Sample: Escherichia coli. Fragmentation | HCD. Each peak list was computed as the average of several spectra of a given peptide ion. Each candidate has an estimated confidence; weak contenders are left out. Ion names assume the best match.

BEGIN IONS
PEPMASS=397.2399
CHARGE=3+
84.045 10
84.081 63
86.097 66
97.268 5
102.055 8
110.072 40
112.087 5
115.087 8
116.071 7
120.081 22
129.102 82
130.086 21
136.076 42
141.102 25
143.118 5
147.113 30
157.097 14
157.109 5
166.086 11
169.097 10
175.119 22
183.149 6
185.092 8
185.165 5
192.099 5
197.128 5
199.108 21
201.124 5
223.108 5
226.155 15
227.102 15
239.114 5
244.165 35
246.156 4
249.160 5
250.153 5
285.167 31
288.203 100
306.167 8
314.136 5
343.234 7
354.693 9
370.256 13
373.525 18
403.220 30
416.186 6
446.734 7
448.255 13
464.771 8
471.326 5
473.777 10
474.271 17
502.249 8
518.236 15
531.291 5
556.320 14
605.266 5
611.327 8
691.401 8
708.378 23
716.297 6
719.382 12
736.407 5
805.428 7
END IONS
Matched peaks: 147.11 (y1 +K), 244.17 (y2 +P), 343.23 (y3 +V), 471.33 (y4 +K), 285.17 (b2 +RQ), 250.15 (b4 2+ +LT), 556.32 (b5 +G), 719.38 (b6 +Y), 473.78 (b8 2+ +KV), 129.10 (y1-H2O), 130.09 (y1-NH3), 226.16 (y2-H2O), 464.77 (b8-H2O 2+), 370.26 (a3), 448.26 (int. GYKV), 84.05 (imm(Q-NH3)), 84.08 (imm(K-NH3)), 86.10 (imm(L/I)), 112.09 (imm(R-NH3)), 136.08 (imm(Y))
Sequence: RQLTGYKVPK (99%)
Chemical formula: C54H92N16O14
Monoisotopic mass: 1188.6979 Da
Matched intensity: 46%
Bond coverage: 7 of 9
Protein: Long-chain-fatty-acid--CoA ligase (fadD, P69451)
Location: 519-528
Species: Escherichia coli
Stretches of unproven order: R1-Q2, L3-T4